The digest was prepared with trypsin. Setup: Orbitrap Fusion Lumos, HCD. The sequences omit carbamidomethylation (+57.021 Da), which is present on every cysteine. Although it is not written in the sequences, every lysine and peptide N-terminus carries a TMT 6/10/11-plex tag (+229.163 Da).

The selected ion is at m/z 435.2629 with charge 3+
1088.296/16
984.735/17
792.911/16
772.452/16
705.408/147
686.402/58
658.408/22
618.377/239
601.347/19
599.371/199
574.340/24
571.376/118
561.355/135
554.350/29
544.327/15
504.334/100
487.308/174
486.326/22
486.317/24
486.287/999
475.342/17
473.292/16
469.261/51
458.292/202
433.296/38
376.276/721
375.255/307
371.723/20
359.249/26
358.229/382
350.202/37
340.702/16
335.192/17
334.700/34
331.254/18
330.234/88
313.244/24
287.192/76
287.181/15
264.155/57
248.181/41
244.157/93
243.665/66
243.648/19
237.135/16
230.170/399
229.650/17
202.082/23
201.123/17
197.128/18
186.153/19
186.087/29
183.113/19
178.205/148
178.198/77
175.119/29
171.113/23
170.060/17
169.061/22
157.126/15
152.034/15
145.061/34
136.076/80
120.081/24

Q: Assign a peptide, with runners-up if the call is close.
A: GAQLSGGQK (confident, 99%)

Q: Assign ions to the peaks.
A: 145.061 is internal-SG | 183.113 is internal-LS-H2O | 186.087 is internal-GQ | 201.123 is internal-LS | 202.082 is internal-SGG | 230.170 is whole tag | 244.157 is y2-NH3^2 | 287.192 is b1 | 330.234 is a2 | 358.229 is b2 | 359.249 is y1-NH3 | 376.276 is y1 | 458.292 is a3 | 469.261 is b3-NH3 | 486.287 is b3 | 486.326 is y2-H2O | 487.308 is y2-NH3 | 504.334 is y2 | 544.327 is y3-NH3 | 561.355 is y3 | 571.376 is a4 | 599.371 is b4 | 601.347 is y4-NH3 | 618.377 is y4 | 658.408 is a5 | 686.402 is b5 | 705.408 is y5